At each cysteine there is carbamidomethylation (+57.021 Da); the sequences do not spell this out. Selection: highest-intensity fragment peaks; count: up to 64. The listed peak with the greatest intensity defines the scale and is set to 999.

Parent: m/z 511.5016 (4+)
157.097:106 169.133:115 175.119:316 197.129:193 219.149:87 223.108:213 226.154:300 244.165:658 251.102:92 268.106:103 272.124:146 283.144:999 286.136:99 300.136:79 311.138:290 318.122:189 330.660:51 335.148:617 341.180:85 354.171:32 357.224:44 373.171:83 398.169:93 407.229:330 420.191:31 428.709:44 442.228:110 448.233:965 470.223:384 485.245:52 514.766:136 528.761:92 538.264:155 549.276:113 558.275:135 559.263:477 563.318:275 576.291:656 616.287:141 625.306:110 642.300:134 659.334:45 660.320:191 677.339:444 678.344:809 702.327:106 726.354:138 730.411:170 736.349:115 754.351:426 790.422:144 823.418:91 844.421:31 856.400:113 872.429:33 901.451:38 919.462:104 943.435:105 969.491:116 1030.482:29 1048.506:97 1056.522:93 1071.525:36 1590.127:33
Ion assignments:
175.119,y1
223.108,internal YS-CO
226.154,internal PK
251.102,internal YS
283.144,a2
311.138,b2
318.122,y2-NH3
330.660,y5-NH3^2+
335.148,y2
373.171,internal KED
398.169,b3
442.228,internal SPKE
448.233,y3
470.223,internal PKED
549.276,y13^3+
559.263,y4-NH3
576.291,y4
659.334,y5-H2O
677.339,y5
702.327,y11-NH3^2+
790.422,y6
823.418,y13^2+
901.451,y7-H2O
919.462,y7
1048.506,y8
Match: FYSPKEDKEELTQICR
Confidence in the match: 99%
Competing matches: none found
Modified residues: only the fixed ones | Formula: C89H139N23O30S | Mass error: -0.3 ppm | Cleavages seen: 10 of 15 | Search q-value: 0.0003 | Taxon: Salmo salar

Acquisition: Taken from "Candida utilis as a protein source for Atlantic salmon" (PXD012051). organism=Salmo salar. The sample: material: blood plasma. Cleavage enzyme: trypsin. The spectra were recorded on Q Exactive.